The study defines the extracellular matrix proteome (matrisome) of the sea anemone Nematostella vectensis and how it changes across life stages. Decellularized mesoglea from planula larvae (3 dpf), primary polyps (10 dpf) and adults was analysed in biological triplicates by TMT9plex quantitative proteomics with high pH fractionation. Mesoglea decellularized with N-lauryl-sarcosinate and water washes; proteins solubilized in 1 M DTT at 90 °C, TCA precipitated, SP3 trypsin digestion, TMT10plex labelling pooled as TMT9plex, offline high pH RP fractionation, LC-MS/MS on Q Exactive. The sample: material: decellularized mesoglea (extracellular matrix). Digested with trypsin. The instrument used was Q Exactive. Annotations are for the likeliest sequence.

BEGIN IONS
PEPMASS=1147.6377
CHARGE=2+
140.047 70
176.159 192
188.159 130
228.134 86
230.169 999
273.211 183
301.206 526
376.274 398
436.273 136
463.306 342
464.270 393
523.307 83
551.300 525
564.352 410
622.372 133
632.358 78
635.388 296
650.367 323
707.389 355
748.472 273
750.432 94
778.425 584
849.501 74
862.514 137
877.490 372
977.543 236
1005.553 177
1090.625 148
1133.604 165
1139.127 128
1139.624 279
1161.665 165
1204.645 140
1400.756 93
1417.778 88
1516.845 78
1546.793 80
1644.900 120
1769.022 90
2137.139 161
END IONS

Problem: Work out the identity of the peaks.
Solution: y1 +K(tmt) (376.274) | y2 +S (463.306) | y3 +T (564.352) | y4 +A (635.388) | y5 +L (748.472) | y6 +N (862.514) | y7 +N(deam) (977.543) | y8 +I (1090.625) | y9 +A (1161.665) | y11 +QQ (1417.778) | y12 +V (1516.845) | y14 +GA (1644.900) | b1 +(tmt)-A (301.206) | b2 +Y (464.270) | b3 +S (551.300) | b4 +V (650.367) | b5 +G (707.389) | b6 +A (778.425) | b7 +V (877.490) | b8 +Q (1005.553) | b9 +Q (1133.604) | b10 +A (1204.645) | b13 +IN(deam)N (1546.793) | y11-NH3 (1400.756) | b4-H2O (632.358) | a1 (273.211) | a2 (436.273) | a3 (523.307) | a4 (622.372) | a6 (750.432) | a7 (849.501) | prec-NH3^2+ (1139.127) | int. VQ (228.134) | tag ion (230.169) | prec-NH3^2+ iso1 (1139.624)

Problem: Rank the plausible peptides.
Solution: (tmt)-AYSVGAVQQAIN(deam)NLATSK(tmt) - 95%; or (tmt)-AYSVGAVQQAINN(deam)LATSK(tmt) - 5%
Positional isomers that this scan does not fully resolve.

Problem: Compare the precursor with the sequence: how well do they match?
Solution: Calculated m/z: 1147.6415; error: -3.3 ppm.

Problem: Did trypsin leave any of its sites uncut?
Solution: The peptide contains none.